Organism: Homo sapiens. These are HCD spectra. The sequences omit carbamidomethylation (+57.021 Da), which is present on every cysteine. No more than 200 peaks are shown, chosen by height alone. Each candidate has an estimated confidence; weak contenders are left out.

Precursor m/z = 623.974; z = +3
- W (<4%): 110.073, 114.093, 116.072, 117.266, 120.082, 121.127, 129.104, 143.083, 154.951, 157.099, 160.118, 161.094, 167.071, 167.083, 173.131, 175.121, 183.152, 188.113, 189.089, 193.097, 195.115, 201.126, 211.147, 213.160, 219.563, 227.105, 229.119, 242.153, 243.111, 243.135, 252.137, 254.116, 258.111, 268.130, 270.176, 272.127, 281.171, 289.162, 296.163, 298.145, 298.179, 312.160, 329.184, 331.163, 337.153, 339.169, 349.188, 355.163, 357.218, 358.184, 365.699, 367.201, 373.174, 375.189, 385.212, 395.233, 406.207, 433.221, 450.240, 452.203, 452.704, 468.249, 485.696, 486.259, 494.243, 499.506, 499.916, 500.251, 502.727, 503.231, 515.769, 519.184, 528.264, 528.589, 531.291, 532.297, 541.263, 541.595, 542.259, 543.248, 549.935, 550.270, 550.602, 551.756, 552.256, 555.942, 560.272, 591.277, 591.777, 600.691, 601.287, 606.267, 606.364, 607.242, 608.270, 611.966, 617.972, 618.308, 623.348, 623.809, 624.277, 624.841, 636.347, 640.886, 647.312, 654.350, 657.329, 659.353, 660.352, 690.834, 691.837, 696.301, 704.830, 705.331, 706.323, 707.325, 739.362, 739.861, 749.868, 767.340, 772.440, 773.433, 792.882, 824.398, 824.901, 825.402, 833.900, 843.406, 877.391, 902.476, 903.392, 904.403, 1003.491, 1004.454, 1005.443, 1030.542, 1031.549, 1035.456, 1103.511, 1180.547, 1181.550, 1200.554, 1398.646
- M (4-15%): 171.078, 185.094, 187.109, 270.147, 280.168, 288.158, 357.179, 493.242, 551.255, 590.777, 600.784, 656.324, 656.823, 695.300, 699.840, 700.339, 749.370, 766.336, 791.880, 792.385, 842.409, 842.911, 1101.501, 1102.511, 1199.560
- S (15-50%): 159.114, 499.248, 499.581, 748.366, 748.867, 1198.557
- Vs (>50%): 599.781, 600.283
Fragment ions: 175.12 y1 | 349.19 y3 | 406.21 y4 | 493.24 y5 | 608.27 y6 | 695.30 y7 | 766.34 y8 | 903.39 y9 | 452.20 y9++ | 1004.45 y10 | 502.73 y10++ | 1101.50 y11 | 551.26 y11++ | 1198.56 y12 | 599.78 y12++ | 656.32 y13++ | 699.84 y14++ | 748.37 y15++ | 791.88 y16++ | 842.41 y17++ | 187.11 b2 | 288.16 b3 | 375.19 b4 | 1180.55 y12-H2O | 590.78 y12-H2O++ | 647.31 y13-H2O++ | 690.83 y14-H2O++ | 739.36 y15-H2O++ | 833.90 y17-NH3++ | 270.15 b3-H2O | 357.18 b4-H2O | 541.26 b6-H2O | 654.35 b7-H2O | 159.11 a2 | 617.97 prec-H2O+++ | 157.10 int SP-CO | 161.09 int TS-CO | 167.08 int SP-H2O | 171.08 int TS-H2O | 173.13 int VT-CO | 183.15 int LP-CO | 185.09 int SP | 189.09 int TS | 195.12 int PP | 201.13 int VT | 211.15 int LP | 254.12 int SPS-H2O | 272.13 int SPS | 280.17 int PSL-H2O | 296.16 int PPT | 298.18 int PSL | 373.17 int TSPS | 385.21 int VTSP | 395.23 int PSLP | 433.22 int PPTH | 494.24 int PTHAS | 110.07 immonium H | 160.12 a2 13C | 188.11 b2 13C | 281.17 int PSL-H2O 13C | 289.16 b3 13C | 358.18 b4-H2O 13C | 452.70 y9++ 13C | 503.23 y10++ 13C | 551.76 y11++ 13C | 552.26 y11++ 13C2 | 591.28 y12-H2O++ 13C | 591.78 y12-H2O++ 13C2 | 600.28 y12++ 13C | 600.78 y12++ 13C2 | 601.29 y12++ 13C3 | 618.31 prec-H2O+++ 13C | 656.82 y13++ 13C | 657.33 y13++ 13C2 | 696.30 y7 13C | 700.34 y14++ 13C | 739.86 y15-H2O++ 13C | 748.87 y15++ 13C | 749.37 y15++ 13C2 | 749.87 y15++ 13C3 | 767.34 y8 13C | 792.39 y16++ 13C | 792.88 y16++ 13C2 | 842.91 y17++ 13C | 843.41 y17++ 13C2 | 904.40 y9 13C | 1102.51 y11 13C | 1103.51 y11 13C2 | 1181.55 y12-H2O 13C | 1199.56 y12 13C | 1200.55 y12 13C2
Assignment: SVTSPSLPPTHASDSGSSR (prob. 99%)
Formula: C76H124N24O31
Species: Homo sapiens